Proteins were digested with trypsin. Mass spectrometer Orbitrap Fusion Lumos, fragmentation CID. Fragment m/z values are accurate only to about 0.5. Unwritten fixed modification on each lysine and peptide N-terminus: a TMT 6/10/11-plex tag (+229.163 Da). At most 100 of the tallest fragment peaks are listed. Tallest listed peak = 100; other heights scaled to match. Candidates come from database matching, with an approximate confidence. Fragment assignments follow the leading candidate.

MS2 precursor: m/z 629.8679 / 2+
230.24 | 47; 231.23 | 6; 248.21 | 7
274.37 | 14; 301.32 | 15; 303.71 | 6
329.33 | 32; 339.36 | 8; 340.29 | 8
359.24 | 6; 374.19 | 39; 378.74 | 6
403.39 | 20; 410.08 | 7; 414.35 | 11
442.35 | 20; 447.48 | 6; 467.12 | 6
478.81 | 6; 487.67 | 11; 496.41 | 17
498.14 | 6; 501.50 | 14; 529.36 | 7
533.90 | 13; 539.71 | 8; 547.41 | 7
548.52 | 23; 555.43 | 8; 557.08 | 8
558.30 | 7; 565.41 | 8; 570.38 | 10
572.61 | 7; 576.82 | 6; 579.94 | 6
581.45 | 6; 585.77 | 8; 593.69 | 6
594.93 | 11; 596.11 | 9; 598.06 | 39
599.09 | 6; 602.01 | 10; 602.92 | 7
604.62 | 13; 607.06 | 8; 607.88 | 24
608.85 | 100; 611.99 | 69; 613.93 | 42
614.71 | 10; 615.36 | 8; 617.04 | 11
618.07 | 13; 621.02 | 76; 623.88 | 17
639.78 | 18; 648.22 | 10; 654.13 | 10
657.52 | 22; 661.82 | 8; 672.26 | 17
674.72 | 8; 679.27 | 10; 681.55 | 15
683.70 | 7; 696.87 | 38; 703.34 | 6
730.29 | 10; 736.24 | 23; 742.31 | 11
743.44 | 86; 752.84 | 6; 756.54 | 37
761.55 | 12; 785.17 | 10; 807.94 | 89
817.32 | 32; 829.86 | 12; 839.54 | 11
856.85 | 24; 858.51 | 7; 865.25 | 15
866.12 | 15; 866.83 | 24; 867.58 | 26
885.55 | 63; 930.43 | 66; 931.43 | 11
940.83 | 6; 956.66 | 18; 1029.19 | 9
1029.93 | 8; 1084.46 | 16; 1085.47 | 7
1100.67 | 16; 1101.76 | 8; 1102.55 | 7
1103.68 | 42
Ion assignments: 374.19: y3 +AQR, 730.29: y6 +QVE, 817.32: y7 +S, 930.43: y8 +I, 329.33: b1 +V, 442.35: b2 +I, 529.36: b3 +S, 657.52: b4 +Q, 756.54: b5 +V, 885.55: b6 +E, 956.66: b7 +A, 1084.46: b8 +Q, 867.58: b6-18, 301.32: a1, 414.35: a2, 501.50: a3, 621.02: precursor-18^2, 931.43: y8+i, 1085.47: b8+i
Assignment: VISQVEAQR [very strong]
Modified residues: only the fixed ones
Chemical formula: C51[13C]4H96N15[15N]O17
Mass error: -2.5 ppm
Share of listed intensity explained: 29%
Backbone bonds with an ion: 8 of 8
Precursor neutral mass: 1257.721 Da
Stretches of unproven order: none